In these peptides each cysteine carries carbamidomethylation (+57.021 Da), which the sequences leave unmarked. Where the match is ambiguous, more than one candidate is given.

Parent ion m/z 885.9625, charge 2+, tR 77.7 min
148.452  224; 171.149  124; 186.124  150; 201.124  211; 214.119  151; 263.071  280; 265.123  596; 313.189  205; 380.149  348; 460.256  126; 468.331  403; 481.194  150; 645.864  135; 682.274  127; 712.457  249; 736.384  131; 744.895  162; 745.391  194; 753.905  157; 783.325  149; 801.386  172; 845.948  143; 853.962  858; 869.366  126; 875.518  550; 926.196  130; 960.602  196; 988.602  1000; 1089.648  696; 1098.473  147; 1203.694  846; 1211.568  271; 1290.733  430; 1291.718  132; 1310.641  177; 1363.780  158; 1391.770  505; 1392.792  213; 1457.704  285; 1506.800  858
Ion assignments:
- y2 +M[Oxidation]V, 265.123
- y3 +D, 380.149
- y4 +T, 481.194
- y6 +NS, 682.274
- y7 +T, 783.325
- b4, 468.331
- b6 +PF, 712.457
- b7 +Y, 875.518
- b8 +L, 988.602
- b9 +T, 1089.648
- b10 +N, 1203.694
- b11 +S, 1290.733
- b11++, 645.864
- b12 +T, 1391.770
- b13 +D, 1506.800
- b13++, 753.905
- y2-CH4SO, 201.124
- b13-H2O++, 744.895
- b13-NH3++, 745.391
- a2, 171.149
- a8, 960.602
- a12, 1363.780
- p-CH4SO++, 853.962
- int. DM[Oxidation], 263.071
Best candidate: VVIRPFYLTNSTDM[Oxidation]V (almost certain, 99%)
Mods: oxidation on M14 | Molecular formula: C80H127N19O24S | Intensity explained: 77% | Bonds covered: 9 of 14 | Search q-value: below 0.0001 | Protein: Galectin-3-binding protein (Lgals3bp, Q07797) | Residues: 563-577 | Order not fixed by the main ion series: V1-R4, P5-F6, M14-V15

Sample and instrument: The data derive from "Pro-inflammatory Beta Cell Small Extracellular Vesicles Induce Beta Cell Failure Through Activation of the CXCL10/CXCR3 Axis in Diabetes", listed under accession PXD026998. The sample analysed here came from Mus musculus. Sample details: strain: MIN6; material: small extracellular vesicles from beta cells; treatment: pro-inflammatory cytokines. The protease here was trypsin. Instrument: Orbitrap Fusion Lumos (fragmentation by HCD).